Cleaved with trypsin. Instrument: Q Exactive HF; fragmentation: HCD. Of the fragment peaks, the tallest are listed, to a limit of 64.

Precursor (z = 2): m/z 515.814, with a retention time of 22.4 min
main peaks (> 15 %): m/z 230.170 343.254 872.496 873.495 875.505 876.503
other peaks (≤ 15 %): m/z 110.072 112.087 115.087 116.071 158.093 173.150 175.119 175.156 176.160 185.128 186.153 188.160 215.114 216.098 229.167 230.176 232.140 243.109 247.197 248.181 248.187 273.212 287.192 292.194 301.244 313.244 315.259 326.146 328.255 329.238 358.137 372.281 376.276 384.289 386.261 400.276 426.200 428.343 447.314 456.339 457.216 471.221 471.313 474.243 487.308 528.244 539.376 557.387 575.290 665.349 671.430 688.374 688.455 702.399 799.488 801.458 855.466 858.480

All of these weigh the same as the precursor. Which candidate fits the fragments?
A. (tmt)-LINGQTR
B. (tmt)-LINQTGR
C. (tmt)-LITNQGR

Candidate C. Match counts for b and y ions: 5 for A, 7 for B and 10 for C.

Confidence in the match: 99%
Peak labels:
y_1: 175.12
y_2: 232.14
y_4: 474.24
y_5: 575.29
y_6: 688.37
b_1: 343.25
b_2: 456.34
b_3: 557.39
b_4: 671.43
b_5: 799.49
y_1-NH3: 158.09
y_2-NH3: 215.11
y_4-NH3: 457.22
b_3-H2O: 539.38
a_1: 315.26
a_2: 428.34
imm(R-NH3): 112.09
whole tag: 230.17